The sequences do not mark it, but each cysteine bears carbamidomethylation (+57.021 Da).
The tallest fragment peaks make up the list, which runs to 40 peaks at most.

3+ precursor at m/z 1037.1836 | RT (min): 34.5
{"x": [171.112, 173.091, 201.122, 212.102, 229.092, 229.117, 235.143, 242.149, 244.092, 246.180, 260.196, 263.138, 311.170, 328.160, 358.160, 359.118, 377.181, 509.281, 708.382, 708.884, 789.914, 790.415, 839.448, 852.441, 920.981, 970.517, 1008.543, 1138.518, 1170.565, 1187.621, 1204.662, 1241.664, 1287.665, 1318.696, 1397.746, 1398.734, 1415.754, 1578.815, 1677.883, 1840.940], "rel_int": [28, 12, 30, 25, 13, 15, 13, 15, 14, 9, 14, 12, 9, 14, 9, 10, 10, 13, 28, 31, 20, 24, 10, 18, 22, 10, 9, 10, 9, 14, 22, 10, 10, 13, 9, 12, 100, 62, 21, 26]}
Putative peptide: GIATGANEDLNNVYVYPNPVRPTYSGTVK
Confidence: 90%
Modified residues: none; Theoretical neutral mass: 3108.5516 Da; Error: -7.3 ppm; Protein: Periplasmic ligand-binding sensor protein (Fjoh_0707, A5FM32); Taxon: Flavobacterium johnsoniae; Residues the ladder does not order: G1-I2, T4-N12, P19-V20, P22-T27, V28-K29
Peak assignments:
* 171.112 = b2
* 173.091 = internal-AT
* 201.122 = internal-TV
* 212.102 = internal-PN
* 229.092 = internal-NN
* 229.117 = internal-DL
* 235.143 = internal-VY-CO
* 242.149 = b3
* 244.092 = internal-NE
* 246.180 = y2
* 263.138 = internal-VY
* 311.170 = internal-NPV
* 328.160 = internal-NNV
* 358.160 = internal-EDL
* 359.118 = internal-NED
* 377.181 = internal-NVY
* 708.382 = y13++
* 708.884 = y13++ iso1
* 789.914 = y14++
* 790.415 = y14++ iso1
* 839.448 = y15++
* 852.441 = y8
* 920.981 = y16++
* 970.517 = y17++
* 1008.543 = y9
* 1204.662 = y11
* 1318.696 = y12
* 1397.746 = y13-H2O
* 1398.734 = y13-NH3
* 1415.754 = y13
* 1578.815 = y14
* 1677.883 = y15
* 1840.940 = y16

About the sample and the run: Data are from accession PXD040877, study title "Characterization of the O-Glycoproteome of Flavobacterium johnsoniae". Sample origin: Flavobacterium johnsoniae UW101. The protein sample was treated with trypsin for digestion. Acquisition instrument: Orbitrap Fusion Lumos.